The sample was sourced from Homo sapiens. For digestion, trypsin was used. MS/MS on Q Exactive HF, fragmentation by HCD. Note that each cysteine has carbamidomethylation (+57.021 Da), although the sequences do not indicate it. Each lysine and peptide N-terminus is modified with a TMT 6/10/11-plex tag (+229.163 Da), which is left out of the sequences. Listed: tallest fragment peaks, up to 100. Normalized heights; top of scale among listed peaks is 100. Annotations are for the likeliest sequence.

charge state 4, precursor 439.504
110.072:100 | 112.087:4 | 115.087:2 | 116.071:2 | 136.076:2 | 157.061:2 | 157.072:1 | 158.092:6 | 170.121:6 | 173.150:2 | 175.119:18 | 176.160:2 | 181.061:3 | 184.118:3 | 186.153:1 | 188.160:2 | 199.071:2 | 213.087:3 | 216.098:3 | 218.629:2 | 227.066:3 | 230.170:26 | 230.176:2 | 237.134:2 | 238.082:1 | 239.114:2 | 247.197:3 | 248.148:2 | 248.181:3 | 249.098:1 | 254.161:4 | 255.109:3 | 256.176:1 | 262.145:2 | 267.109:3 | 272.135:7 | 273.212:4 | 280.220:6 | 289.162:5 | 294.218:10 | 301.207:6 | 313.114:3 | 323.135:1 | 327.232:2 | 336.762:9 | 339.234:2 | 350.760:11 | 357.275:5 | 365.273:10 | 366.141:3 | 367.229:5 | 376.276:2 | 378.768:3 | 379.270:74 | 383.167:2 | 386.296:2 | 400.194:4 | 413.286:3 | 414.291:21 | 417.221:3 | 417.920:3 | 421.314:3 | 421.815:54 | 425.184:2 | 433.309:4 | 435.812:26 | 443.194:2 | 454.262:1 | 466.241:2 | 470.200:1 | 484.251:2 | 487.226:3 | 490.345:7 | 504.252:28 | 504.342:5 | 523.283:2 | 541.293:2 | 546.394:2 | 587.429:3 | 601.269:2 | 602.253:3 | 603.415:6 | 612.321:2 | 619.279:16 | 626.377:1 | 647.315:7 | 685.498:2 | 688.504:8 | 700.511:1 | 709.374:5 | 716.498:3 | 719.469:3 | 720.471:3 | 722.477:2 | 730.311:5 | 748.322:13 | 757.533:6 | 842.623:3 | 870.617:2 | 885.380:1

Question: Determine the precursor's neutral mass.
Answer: (m/z − 1.00728) × 4 = 1753.987 Da.

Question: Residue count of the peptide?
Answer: Residue count: 11.

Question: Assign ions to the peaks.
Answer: H immonium 110.07; R-NH3 immonium 112.09; y1-NH3 158.09; y1 175.12; int. SQ 216.10; tag ion 230.17; int. HE-CO 239.11; int. HE-H2O 249.10; int. HE 267.11; y2-NH3 272.14; y2 289.16; b1²⁺ 294.22; b2²⁺ 350.76; b3²⁺ 379.27; y3-NH3 400.19; y3 417.22; b7³⁺ 417.92; b4²⁺ 435.81; y7²⁺ 443.19; y4-NH3 487.23; y4 504.25; b5²⁺ 504.34; b1 587.43; y5-H2O 601.27; y5-NH3 602.25; y5 619.28; b7²⁺ 626.38; b2 700.51; y6-H2O 730.31; y6 748.32; b3 757.53; a4 842.62; b4 870.62; y7 885.38

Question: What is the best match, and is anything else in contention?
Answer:
  KLGIHEDSQNR (high)

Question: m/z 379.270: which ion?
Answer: m/z 379.270, ion b3²⁺, the first 3 residues (KLG), charge 2+.

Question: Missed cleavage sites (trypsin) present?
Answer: Number missed: 1, directly after K1.

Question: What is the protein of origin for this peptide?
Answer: Heat shock protein HSP 90-alpha (HSP90AA1, P07900), residues 446 to 456.

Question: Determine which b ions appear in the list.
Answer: b1, b2, b3, b4, b5 and b7.